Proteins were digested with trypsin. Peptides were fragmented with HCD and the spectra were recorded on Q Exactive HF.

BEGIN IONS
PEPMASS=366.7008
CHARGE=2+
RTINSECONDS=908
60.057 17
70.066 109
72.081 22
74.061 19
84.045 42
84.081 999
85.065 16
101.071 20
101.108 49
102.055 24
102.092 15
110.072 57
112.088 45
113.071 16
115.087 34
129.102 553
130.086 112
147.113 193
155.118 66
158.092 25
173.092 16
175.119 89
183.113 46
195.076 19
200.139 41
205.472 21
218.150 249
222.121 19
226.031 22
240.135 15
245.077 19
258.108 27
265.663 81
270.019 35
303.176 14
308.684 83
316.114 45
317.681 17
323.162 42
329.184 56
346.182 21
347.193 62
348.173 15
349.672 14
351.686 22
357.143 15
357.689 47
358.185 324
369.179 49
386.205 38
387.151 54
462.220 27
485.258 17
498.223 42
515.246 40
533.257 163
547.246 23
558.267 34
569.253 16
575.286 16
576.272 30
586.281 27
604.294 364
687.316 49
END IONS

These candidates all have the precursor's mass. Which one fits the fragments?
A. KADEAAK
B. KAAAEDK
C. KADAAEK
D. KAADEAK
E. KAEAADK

Candidate D.

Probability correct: 99%
Assigned peaks: 84.05 imm E-H2O | 84.08 imm K-NH3 | 101.11 a1 | 102.06 imm E | 129.10 y1-H2O | 130.09 y1-NH3 | 147.11 y1 | 183.11 b2-NH3 | 200.14 b2 | 218.15 y2 | 258.11 internal AAD | 316.11 internal ADE | 329.18 y3-H2O | 347.19 y3 | 357.69 precursor-H2O^2 | 358.19 precursor-NH3^2 | 369.18 b4-NH3 | 386.21 b4 | 387.15 internal AADE | 462.22 y4 | 498.22 b5-NH3 | 515.25 b5 | 533.26 y5 | 569.25 b6-NH3 | 586.28 b6 | 604.29 y6